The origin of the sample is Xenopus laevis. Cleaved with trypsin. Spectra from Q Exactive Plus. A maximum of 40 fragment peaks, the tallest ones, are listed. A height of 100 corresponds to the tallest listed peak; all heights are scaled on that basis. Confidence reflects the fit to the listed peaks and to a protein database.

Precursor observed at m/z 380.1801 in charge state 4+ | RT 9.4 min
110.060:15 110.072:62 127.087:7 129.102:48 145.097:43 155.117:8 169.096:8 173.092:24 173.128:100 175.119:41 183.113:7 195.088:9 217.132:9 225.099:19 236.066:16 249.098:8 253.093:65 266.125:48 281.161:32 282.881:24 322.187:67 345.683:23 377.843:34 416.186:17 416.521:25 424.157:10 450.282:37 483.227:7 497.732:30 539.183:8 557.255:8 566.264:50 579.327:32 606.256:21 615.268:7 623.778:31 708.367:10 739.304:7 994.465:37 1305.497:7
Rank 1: ATVDHGNDEEKFR
How sure: 0.99
Modified residues: none; Elemental formula: C63H96N20O24; Mass error: +0.4 ppm; Share of listed intensity explained: 68%; Bonds covered: 9 of 12; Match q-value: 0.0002; Protein: T-complex protein 1 subunit beta (cct2.S, Q8AVB7); Residues: 144-156; Species: Xenopus laevis
Labelled peaks:
110.072 → immonium H
145.097 → a2
173.092 → b2
175.119 → y1
195.088 → internal HG
217.132 → y3-NH3++
225.099 → internal DH-CO
253.093 → internal DH
281.161 → y4-H2O++
322.187 → y2
345.683 → y5-H2O++
377.843 → y9+++
416.186 → y10+++
416.521 → y10+++ isotope
424.157 → internal DHGN
450.282 → y3
497.732 → y8++
557.255 → y9-H2O++
566.264 → y9++
579.327 → y4
615.268 → y10-NH3++
623.778 → y10++
708.367 → y5
994.465 → y8